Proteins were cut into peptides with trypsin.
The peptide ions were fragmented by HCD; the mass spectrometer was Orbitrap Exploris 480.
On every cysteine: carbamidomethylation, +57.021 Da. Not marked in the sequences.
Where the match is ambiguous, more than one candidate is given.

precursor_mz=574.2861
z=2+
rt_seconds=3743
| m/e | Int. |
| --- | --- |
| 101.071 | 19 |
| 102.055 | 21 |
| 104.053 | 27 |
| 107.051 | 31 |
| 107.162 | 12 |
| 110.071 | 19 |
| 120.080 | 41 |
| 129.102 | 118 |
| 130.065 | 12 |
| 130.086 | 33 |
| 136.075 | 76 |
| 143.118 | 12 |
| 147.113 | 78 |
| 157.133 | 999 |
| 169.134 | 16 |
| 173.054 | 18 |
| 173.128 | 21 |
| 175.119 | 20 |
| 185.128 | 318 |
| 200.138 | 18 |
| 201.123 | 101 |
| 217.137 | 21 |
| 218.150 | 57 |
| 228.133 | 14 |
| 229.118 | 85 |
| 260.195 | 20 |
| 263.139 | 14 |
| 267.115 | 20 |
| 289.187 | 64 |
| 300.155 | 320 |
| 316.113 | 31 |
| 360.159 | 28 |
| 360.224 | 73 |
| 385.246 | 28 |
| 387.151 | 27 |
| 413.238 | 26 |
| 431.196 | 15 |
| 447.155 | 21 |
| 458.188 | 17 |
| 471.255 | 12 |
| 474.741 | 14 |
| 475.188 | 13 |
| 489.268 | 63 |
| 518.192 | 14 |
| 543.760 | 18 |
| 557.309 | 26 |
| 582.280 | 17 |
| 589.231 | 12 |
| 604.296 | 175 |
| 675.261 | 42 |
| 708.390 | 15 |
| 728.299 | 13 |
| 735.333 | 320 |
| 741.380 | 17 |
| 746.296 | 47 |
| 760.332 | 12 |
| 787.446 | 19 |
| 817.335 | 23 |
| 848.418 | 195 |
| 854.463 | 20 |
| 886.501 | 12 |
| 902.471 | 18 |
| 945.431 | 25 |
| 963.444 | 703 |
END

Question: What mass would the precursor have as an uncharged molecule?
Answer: Neutral mass = 2 × (m/z − 1.00728) = 1146.558 Da.

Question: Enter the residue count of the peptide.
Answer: The peptide is 11 residues long.

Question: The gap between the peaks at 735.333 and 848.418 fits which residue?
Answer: Peak-to-peak difference 113.085; matches leucine or isoleucine (L/I), residue mass 113.084.

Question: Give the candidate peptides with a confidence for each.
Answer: AIDLMDEAAAK
How sure: 99%

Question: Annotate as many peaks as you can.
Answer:
- 157.133: a2
- 963.444: y9
- 735.333: y7
- 300.155: b3
- 185.128: b2
- 848.418: y8
- 604.296: y6
- 129.102: y1-H2O
- 201.123: y2-NH3
- 229.118: internal-ID
- 147.113: y1
- 360.224: y4
- 289.187: y3
- 489.268: y5
- 218.150: y2
- 130.086: y1-NH3
- 316.113: internal-DEA
- 385.246: a4
- 360.159: internal-DLM
- 104.053: imm(M)
- 387.151: internal-DEAA
- 413.238: b4
- 945.431: y9-H2O
- 102.055: imm(E)
- 447.155: internal-MDEA
- 200.138: y2-H2O
- 475.188: internal-DLMD
- 471.255: y5-H2O